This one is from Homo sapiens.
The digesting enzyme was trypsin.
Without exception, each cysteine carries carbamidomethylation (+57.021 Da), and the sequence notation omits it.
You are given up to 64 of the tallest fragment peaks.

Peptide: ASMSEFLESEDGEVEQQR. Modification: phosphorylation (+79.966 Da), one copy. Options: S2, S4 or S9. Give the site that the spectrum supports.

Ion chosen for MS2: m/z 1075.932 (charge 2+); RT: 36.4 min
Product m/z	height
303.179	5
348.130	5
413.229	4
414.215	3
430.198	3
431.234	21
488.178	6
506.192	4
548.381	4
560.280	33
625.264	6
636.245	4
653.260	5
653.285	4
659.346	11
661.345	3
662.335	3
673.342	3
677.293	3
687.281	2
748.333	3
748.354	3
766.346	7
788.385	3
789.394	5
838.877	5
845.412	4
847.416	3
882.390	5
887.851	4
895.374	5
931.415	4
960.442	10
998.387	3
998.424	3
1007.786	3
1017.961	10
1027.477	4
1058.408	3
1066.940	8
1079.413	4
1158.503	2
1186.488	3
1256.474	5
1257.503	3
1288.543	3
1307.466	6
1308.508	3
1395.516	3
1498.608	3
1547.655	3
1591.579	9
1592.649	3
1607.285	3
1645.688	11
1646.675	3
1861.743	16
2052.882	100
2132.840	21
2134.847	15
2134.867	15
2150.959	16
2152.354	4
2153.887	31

S9 bears the modification, and the peptide is ASMSEFLES(ph)EDGEVEQQR. The observation of b7 at 766.346, b8 at 895.374 and y13 at 1645.688 is consistent with S9 and inconsistent with S4. Placement on S9 fits b7 at 766.346, y13 at 1645.688 and y15 at 1861.743; placement on S2 does not.

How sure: near certain
Peak labels: 303.179 -> y2 | 413.229 -> y3-H2O | 414.215 -> y3-NH3 | 431.234 -> y3 | 488.178 -> b5-H2O | 506.192 -> b5 | 560.280 -> y4 | 625.264 -> a6 | 653.260 -> b6 | 659.346 -> y5 | 748.333 -> b7-H2O | 766.346 -> b7 | 788.385 -> y6 | 838.877 -> y14-H3PO4++ | 845.412 -> y7 | 882.390 -> y15-H3PO4++ | 887.851 -> y14++ | 895.374 -> b8 | 960.442 -> y8 | 1066.940 -> prec-H2O++ | 1158.503 -> y10-H3PO4 | 1256.474 -> y10 | 1498.608 -> y12 | 1591.579 -> b14 | 1645.688 -> y13 | 1861.743 -> y15